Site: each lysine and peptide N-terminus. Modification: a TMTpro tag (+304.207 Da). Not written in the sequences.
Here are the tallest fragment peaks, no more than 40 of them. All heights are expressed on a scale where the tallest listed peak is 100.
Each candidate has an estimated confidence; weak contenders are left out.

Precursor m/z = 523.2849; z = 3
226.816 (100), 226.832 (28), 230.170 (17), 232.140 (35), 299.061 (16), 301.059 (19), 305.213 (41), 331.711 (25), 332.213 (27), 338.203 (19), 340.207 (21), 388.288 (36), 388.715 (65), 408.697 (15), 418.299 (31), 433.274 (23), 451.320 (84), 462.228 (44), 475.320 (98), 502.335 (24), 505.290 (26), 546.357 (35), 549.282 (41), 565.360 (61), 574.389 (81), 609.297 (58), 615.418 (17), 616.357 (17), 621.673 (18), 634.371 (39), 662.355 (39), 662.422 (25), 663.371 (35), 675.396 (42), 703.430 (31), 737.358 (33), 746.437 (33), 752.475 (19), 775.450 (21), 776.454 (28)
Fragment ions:
232.140: y2
462.228: y4
609.297: y5
737.358: y6
418.299: b1
475.320: b2
574.389: b3
703.430: b4
305.213: whole tag
ID: LGVEQQFTEGR
Match confidence: 0.99
Modified residues: only the fixed ones; Error: +0.1 ppm; Explained intensity: 31%; Cleavages seen: 8 of 10; Neutral mass: 1566.833 Da

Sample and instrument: Protein digestion was performed with trypsin. Instrument of acquisition: Orbitrap Fusion Lumos.